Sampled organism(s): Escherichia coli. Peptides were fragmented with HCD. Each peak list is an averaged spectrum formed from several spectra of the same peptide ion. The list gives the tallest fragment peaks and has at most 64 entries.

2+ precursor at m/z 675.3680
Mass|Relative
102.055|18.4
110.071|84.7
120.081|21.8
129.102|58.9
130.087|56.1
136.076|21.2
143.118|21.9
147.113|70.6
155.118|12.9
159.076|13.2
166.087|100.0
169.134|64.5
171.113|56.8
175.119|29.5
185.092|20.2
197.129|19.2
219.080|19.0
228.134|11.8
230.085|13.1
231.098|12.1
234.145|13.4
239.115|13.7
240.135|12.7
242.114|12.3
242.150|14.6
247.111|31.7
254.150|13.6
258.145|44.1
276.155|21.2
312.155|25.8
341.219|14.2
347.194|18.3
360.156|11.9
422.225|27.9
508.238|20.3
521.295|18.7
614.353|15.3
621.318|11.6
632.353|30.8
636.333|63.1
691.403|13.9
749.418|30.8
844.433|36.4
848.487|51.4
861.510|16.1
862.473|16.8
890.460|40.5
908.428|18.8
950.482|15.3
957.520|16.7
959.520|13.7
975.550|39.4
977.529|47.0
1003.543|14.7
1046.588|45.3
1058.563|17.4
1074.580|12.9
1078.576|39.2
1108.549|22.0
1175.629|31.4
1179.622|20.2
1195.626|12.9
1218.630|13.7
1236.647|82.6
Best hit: IGTTEVIPGLAEK plus a sodium ion in place of a proton (+21.982 Da), site not determined
Match probability: 0.99
Protein match: Dipeptide-binding protein (dppA, P23847)
Fragment ions: 1236.647 y12; 147.113 y1; 129.102 y1-H2O; 171.113 b2; 130.087 y1-NH3; 977.529 y9; 1046.588 a11; 258.145 y2-H2O; 890.460 b9; 975.550 a10; 1078.576 y10; 143.118 a2; 276.155 y2; 1179.622 y11; 102.055 E immonium; 347.194 y3; 862.473 a9; 614.353 y6; 1003.543 b10; 242.150 int. GLA; 959.520 y9-H2O; 1218.630 y12-H2O; 254.150 b3-H2O; 1074.580 b11